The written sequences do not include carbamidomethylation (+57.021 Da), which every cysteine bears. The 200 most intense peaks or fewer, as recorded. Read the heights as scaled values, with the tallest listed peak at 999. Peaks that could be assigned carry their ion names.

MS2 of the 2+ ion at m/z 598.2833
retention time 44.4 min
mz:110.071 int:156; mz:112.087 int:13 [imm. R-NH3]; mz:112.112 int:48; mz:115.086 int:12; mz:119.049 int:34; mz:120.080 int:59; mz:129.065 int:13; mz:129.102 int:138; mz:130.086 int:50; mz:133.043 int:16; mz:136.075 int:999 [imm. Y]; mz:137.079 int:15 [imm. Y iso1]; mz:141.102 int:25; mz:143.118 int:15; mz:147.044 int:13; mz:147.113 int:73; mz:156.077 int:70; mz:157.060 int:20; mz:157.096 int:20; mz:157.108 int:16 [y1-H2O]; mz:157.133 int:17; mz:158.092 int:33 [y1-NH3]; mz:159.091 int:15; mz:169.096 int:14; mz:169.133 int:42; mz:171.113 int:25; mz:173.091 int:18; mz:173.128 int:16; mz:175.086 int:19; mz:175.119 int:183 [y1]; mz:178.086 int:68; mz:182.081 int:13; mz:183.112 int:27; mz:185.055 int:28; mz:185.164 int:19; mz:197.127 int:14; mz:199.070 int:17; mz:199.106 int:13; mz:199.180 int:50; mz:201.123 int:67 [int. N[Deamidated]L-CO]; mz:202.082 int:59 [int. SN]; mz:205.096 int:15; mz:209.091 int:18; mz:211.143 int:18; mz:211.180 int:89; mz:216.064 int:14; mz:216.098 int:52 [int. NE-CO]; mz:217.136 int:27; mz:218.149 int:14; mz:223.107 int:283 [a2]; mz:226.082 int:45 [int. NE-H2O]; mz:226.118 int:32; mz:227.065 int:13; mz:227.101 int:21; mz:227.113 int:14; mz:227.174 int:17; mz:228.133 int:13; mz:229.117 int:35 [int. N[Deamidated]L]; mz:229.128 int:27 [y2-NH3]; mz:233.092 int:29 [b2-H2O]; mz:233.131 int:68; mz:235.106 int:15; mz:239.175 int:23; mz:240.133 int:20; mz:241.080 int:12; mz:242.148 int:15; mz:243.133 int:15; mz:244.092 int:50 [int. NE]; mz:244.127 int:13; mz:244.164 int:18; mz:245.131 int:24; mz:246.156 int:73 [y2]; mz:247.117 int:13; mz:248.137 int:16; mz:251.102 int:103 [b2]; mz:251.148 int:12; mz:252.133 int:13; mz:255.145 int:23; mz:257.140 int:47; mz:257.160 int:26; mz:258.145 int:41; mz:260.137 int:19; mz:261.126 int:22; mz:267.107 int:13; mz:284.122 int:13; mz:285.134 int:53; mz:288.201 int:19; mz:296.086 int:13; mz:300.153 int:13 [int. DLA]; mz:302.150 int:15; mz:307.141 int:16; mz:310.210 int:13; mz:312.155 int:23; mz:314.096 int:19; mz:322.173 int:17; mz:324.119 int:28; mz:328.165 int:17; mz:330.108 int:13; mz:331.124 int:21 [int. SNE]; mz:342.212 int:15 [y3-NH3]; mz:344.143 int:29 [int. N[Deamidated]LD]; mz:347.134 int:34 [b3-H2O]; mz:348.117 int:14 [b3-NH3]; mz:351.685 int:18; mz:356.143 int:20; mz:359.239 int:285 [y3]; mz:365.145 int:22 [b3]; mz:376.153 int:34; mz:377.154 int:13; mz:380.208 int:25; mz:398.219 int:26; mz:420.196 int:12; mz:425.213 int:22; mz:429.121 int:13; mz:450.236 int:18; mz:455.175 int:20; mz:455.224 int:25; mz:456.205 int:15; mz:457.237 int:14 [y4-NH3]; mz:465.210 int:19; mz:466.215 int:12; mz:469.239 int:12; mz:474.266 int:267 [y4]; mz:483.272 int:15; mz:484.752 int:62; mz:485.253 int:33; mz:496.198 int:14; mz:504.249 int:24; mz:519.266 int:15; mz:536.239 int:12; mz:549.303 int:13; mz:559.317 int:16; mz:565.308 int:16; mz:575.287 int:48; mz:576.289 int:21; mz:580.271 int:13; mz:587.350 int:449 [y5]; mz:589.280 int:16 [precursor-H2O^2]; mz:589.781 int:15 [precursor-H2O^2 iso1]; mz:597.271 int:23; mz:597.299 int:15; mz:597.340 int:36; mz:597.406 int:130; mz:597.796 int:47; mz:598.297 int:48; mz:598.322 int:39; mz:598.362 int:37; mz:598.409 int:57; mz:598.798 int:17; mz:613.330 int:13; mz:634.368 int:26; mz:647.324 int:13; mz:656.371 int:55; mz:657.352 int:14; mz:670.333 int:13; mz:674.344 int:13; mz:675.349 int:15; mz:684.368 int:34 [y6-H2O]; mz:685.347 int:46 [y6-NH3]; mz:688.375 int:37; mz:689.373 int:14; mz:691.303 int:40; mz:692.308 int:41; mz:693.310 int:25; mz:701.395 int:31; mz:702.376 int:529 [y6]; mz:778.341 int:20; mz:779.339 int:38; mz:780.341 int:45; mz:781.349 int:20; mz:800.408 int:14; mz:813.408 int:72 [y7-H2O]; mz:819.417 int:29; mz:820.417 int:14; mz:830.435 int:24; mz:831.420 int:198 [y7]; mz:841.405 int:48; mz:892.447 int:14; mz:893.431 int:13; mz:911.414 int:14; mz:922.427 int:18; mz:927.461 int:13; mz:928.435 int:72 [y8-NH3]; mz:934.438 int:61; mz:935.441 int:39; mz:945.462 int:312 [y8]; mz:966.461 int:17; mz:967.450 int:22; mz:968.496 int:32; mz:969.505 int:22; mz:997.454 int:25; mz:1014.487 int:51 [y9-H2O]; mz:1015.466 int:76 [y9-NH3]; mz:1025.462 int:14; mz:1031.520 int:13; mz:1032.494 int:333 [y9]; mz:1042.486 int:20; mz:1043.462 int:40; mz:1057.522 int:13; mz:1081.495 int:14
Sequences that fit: {"YSNEN[Deamidated]LDLAR": "99%"}
Chemical formula: C50H78N14O20; Monoisotopic mass: 1194.5517 Da; Organism: Homo sapiens; Residues whose order the peaks leave open: none

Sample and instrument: The sample analysed here came from Homo sapiens. Conditions of this sample: clinical group: histologically normal; time: adult; material: adrenal gland; extract: SDS-PAGE gel protein fractionation; method: gel fractionation, LTQ Orbitrap Elite; fraction: 08. The peptides result from digestion with trypsin. Peptide fragmentation: HCD.